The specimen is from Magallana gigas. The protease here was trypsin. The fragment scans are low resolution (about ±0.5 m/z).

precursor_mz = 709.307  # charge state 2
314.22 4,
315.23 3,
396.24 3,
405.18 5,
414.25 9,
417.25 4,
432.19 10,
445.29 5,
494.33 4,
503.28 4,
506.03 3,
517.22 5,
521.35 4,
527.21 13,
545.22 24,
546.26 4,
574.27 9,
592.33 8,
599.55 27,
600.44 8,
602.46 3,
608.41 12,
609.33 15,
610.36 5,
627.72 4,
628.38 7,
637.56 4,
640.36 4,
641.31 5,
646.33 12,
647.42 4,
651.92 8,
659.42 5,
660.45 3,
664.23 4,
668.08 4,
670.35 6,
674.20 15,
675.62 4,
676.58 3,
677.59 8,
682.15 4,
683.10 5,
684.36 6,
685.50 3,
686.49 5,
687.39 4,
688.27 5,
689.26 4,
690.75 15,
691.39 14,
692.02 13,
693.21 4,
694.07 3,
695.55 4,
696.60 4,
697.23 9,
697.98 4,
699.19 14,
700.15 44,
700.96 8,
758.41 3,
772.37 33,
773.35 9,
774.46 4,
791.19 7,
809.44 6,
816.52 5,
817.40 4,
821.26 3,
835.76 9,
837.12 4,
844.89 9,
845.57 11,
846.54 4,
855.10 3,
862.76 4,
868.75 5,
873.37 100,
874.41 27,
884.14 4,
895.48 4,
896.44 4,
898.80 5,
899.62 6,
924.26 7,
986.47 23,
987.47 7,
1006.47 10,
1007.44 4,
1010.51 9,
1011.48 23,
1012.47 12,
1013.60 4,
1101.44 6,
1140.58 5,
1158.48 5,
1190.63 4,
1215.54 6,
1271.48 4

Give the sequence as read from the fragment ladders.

Neutral mass 1416.599 Da (precursor m/z 709.307, 2+).

y series, C-terminal residue first, counted from water plus a proton (19.018):
y? 494.33: +475.31 = an unresolved gap
y? 609.33: +115.00 = D
y? 772.37: +163.04 = Y
y? 873.37: +101.00 = T
y? 986.47: +113.10 = L/I
y? 1101.44: +114.97 = D
y? 1158.48: +57.04 = G
y? 1215.54: +57.06 = G
Remainder from the last y ion to MH+: 202.07 = a mass that would fit A + M, or D + S, or T + T

The b-ion series, read from the N-terminus, with a start of 1.007 (one proton):
b? 432.19: +431.18 = an unresolved gap
b? 545.22: +113.03 = L/I
b? 646.33: +101.11 = T
b? 809.44: +163.11 = Y
b? 1271.48: +462.04 = an unresolved gap
The whole peptide (MH+ - H2O) lies 128.12 above the last b ion, matching K/Q

The complement of y 494.33 lies 347.20 from b 1271.48: an unresolved gap

Reading, N- to C-terminus: (202.07 Da)GGDLTYD(347.20 Da)(K/Q) (unresolved stretches are given as masses). Each L may be isoleucine.

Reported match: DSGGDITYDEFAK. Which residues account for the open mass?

DS weighs 202.059, for the gap of 202.07.
EFA weighs 347.148, for the gap of 347.20.
Whole peptide: calculated 1416.605 Da, measured 1416.599.

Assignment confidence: 0.99
Marked peaks: 414.25 [b(5)-H2O], 432.19 [b(5)], 494.33 [y(4)], 517.22 [a(6)], 527.21 [b(6)-H2O], 545.22 [b(6)], 546.26 [b(6) iso1], 608.41 [y(11)++], 609.33 [y(5)], 610.36 [y(5) iso1], 646.33 [b(7)], 647.42 [b(7) iso1], 651.92 [y(12)++], 700.15 [prec-H2O++], 772.37 [y(6)], 773.35 [y(6) iso1], 809.44 [b(8)], 873.37 [y(7)], 874.41 [y(7) iso1], 986.47 [y(8)], 987.47 [y(8) iso1], 1101.44 [y(9)], 1140.58 [y(10)-H2O], 1158.48 [y(10)], 1215.54 [y(11)], 1271.48 [b(12)]